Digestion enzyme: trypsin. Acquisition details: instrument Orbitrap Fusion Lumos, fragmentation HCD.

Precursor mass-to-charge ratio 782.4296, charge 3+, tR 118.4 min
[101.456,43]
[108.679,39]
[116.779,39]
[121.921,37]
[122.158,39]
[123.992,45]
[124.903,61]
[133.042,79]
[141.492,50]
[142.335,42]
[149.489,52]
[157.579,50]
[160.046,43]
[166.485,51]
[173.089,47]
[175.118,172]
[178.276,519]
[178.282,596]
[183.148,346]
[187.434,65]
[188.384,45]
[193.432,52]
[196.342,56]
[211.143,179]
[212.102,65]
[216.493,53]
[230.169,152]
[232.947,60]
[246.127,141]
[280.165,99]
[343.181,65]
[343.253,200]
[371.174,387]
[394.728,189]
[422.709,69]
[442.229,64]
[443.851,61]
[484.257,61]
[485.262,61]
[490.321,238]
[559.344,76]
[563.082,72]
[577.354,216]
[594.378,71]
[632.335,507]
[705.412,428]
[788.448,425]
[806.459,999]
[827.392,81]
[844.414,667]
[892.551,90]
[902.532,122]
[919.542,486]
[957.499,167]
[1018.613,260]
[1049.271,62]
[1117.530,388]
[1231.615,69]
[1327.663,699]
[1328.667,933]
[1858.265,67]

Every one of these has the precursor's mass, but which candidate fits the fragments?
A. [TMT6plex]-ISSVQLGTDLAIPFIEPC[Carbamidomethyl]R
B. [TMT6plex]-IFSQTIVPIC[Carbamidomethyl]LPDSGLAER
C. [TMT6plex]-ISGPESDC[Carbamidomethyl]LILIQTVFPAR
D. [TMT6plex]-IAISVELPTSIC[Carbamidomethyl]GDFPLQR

Best fit: B

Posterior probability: 99%
Assigned peaks: 806.459 is b5, 1328.667 is y12 isotope, 1327.663 is y12, 844.414 is y8, 632.335 is y6, 919.542 is b6, 705.412 is b4, 788.448 is b5-H2O, 1117.530 is y10, 371.174 is PIC[Carbamidomethyl] internal, 183.148 is PI-CO internal, 1018.613 is b7, 490.321 is b2, 577.354 is b3, 343.253 is b1, 211.143 is PI internal, 175.118 is y1, 957.499 is y9, 230.169 is cleaved tag, 827.392 is y8-NH3, 133.042 is immonium C(cam), 559.344 is b3-H2O, 422.709 is y8++, 484.257 is PIC[Carbamidomethyl]L internal